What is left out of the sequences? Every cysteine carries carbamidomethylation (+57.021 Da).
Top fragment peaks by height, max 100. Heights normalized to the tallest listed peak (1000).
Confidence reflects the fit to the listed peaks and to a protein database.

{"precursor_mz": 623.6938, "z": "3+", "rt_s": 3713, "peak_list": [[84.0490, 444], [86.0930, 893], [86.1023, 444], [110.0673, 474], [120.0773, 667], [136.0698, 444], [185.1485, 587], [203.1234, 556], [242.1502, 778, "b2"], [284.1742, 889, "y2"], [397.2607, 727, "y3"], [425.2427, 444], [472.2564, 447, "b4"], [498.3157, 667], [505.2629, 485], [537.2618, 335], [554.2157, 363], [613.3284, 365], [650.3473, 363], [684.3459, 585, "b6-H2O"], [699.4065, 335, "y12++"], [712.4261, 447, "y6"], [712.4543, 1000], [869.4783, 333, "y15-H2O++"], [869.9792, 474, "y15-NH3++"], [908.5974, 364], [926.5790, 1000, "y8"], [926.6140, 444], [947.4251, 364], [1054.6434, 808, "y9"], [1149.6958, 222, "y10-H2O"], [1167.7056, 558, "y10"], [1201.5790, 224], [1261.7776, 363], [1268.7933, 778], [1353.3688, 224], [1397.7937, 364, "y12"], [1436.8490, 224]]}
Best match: LQMVETLQTITLTIHK (prob. 0.99)
PTMs: none; Calculated mass: 1868.0441 Da; Share of listed intensity explained: 41%; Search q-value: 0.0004; Source protein: Large ribosomal subunit protein bL9 (rplI, P56035); Organism: Helicobacter pylori; Order taken from the database: L1-Q2, M3-V4, E5-T6, T9-I10, T11-T13, H15-K16

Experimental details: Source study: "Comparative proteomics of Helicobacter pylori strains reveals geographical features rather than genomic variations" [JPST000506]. Conditions of this sample: organism: Helicobacter pylori. Cleaved with trypsin.